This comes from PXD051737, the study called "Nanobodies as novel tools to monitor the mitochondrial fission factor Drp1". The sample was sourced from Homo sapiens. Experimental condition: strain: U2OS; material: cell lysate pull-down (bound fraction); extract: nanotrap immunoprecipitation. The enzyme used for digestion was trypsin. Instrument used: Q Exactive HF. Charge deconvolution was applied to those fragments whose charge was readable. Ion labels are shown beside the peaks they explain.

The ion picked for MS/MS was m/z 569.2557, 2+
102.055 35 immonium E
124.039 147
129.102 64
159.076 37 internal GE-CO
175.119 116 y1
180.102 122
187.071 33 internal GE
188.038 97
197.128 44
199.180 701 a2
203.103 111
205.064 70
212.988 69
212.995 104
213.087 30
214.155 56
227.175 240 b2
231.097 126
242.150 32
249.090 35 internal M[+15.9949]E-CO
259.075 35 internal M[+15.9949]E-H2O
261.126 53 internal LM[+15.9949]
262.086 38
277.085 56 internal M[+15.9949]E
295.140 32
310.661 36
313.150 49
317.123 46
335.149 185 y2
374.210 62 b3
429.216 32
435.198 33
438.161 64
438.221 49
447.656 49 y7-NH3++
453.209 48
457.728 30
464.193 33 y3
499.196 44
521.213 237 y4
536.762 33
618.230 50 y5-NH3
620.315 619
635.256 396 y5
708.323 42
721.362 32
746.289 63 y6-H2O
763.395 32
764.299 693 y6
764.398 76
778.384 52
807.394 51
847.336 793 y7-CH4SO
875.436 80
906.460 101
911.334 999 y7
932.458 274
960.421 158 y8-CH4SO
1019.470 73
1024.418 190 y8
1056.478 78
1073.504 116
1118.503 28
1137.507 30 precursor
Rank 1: LLM[+15.9949]ENGEC[+57.0215]R (99%)
Modifications: oxidation on M3 and carbamidomethylation on C8
Molecular formula: C44H76N14O17S2
Monoisotopic mass: 1136.4954 Da
Precursor error: +1.2 ppm
Share of listed intensity explained: 62%
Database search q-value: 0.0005
Source protein: Succinate dehydrogenase [ubiquinone] flavoprotein subunit, mitochondrial (SDHA, P31040)
Residues: 224-232
Observed mass: 1136.497 Da
Residues whose order the peaks leave open: none